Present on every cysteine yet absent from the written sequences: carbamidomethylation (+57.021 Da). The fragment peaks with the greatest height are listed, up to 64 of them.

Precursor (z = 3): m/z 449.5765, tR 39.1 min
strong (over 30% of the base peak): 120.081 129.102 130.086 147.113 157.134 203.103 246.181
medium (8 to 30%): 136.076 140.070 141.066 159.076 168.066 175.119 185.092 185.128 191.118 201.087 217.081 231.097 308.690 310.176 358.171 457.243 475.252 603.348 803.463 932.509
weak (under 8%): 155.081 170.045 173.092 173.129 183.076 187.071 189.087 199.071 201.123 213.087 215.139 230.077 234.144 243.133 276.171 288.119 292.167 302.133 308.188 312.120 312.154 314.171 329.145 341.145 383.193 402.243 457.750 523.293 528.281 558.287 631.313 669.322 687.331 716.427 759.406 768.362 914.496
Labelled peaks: 129.10 [y1-H2O] | 203.10 [a2] | 147.11 [y1] | 130.09 [y1-NH3] | 246.18 [y2] | 231.10 [b2] | 457.24 [y4-H2O] | 932.51 [y8] | 603.35 [y5] | 803.46 [y7] | 358.17 [KND internal] | 475.25 [y4] | 329.15 [NDV internal] | 914.50 [y8-H2O] | 402.24 [y7^2] | 523.29 [y9^2] | 457.75 [y8-H2O^2] | 302.13 [b3] | 716.43 [y6] | 314.17 [EAI internal] | 213.09 [b2-H2O]
Best hit: TEAIESIKNDVK, very strong
Calculated monoisotopic mass: 1345.7089 Da
Error: -0.9 ppm
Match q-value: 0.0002
From protein: Large ribosomal subunit protein uL10 (rplJ, Q73JJ5)
Taxon: Treponema denticola
Observed mass: 1345.708 Da

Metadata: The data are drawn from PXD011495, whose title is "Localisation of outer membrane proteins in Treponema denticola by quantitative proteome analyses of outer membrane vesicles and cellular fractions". Organism of origin: Treponema denticola ATCC 35405. Sample conditions: strain: ATCC 35405. Cleavage enzyme: trypsin. Instrument = Q Exactive.